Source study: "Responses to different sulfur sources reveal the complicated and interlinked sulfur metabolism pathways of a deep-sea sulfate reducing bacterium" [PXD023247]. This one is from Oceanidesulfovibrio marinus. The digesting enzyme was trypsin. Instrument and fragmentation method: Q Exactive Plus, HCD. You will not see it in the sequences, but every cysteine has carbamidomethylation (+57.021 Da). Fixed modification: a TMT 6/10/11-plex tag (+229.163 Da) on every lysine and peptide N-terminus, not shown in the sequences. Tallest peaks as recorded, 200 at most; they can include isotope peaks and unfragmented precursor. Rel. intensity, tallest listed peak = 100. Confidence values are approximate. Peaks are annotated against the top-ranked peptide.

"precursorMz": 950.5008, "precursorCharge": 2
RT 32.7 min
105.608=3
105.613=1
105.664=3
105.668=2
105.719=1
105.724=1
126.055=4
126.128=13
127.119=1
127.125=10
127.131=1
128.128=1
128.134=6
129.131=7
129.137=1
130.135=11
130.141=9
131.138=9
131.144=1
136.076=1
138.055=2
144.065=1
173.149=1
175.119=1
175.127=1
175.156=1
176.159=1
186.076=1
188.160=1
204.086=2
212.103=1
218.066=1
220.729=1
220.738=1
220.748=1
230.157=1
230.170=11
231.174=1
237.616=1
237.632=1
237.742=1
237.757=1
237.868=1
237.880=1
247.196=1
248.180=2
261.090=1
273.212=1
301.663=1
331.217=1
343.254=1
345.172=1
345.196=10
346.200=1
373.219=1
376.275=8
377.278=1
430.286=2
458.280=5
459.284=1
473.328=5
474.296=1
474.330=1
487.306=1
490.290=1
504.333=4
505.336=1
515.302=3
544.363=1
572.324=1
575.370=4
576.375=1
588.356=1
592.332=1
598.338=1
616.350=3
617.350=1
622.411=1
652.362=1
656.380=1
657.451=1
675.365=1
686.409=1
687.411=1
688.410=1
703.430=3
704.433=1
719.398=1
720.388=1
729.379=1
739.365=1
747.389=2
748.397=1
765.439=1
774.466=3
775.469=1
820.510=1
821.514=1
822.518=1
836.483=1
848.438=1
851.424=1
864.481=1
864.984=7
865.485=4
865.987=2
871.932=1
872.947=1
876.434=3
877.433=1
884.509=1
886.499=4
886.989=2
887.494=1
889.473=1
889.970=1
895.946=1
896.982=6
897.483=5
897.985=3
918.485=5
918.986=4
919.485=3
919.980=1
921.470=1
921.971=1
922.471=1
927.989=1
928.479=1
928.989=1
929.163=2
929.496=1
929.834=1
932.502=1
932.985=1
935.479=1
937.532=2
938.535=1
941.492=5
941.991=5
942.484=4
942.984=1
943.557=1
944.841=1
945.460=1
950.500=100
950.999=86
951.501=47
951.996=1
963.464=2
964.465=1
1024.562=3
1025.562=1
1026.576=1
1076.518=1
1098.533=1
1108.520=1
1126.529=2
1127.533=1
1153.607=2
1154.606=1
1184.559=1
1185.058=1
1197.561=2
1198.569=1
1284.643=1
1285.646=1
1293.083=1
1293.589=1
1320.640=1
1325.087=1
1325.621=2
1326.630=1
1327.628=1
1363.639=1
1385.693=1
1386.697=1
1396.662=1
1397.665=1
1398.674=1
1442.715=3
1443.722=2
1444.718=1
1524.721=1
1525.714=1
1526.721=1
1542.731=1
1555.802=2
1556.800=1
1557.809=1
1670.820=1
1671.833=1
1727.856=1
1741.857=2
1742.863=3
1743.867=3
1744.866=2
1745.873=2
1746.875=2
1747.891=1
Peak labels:
- 126.128: reporter ion
- 127.119: reporter ion
- 127.125: reporter ion
- 127.131: reporter ion
- 128.128: reporter ion
- 128.134: reporter ion
- 129.131: reporter ion
- 129.137: reporter ion
- 130.135: reporter ion
- 130.141: reporter ion
- 131.138: reporter ion
- 131.144: reporter ion
- 136.076: Imm-Y
- 230.170: intact tag
- 231.174: intact tag isotope
- 261.090: internal ME
- 345.196: b1
- 346.200: b1 isotope
- 376.275: y1
- 377.278: y1 isotope
- 430.286: a2
- 458.280: b2
- 459.284: b2 isotope
- 487.306: a3
- 504.333: y2
- 505.336: y2 isotope
- 515.302: b3
- 575.370: y3
- 576.375: y3 isotope
- 588.356: a4
- 598.338: b4-H2O
- 616.350: b4
- 617.350: b4 isotope
- 686.409: y4-NH3
- 687.411: y4-NH3 isotope
- 703.430: y4
- 704.433: y4 isotope
- 719.398: a5
- 729.379: b5-H2O
- 747.389: b5
- 748.397: b5 isotope
- 774.466: y5
- 775.469: y5 isotope
- 848.438: a6
- 876.434: b6
- 877.433: b6 isotope
- 937.532: y6
- 938.535: y6 isotope
- 941.492: precursor-H2O^2
- 941.991: precursor-H2O^2 isotope
- 942.484: precursor-H2O^2 2nd isotope
- 942.984: precursor-H2O^2 3rd isotope
- 945.460: b7-H2O
- 950.500: precursor^2
- 950.999: precursor^2 isotope
- 951.501: precursor^2 2nd isotope
- 951.996: precursor^2 3rd isotope
- 963.464: b7
- 964.465: b7 isotope
- 1024.562: y7
- 1025.562: y7 isotope
- 1098.533: a8
- 1108.520: b8-H2O
- 1126.529: b8
- 1127.533: b8 isotope
- 1153.607: y8
- 1154.606: y8 isotope
- 1197.561: b9
- 1198.569: b9 isotope
- 1284.643: y9
- 1285.646: y9 isotope
- 1325.621: b10
- 1326.630: b10 isotope
- 1327.628: b10 2nd isotope
- 1385.693: y10
- 1386.697: y10 isotope
- 1396.662: b11
- 1397.665: b11 isotope
- 1398.674: b11 2nd isotope
- 1442.715: y11
- 1443.722: y11 isotope
- 1444.718: y11 2nd isotope
- 1524.721: b12
- 1525.714: b12 isotope
- 1526.721: b12 2nd isotope
- 1555.802: y12
- 1556.800: y12 isotope
- 1557.809: y12 2nd isotope
Peptide matches: {"DIGTMESYAQAQK": "99%"}
PTMs: only the fixed ones
Formula: C76[13C]8H136N18[15N]2O27S
Residues whose order the peaks leave open: none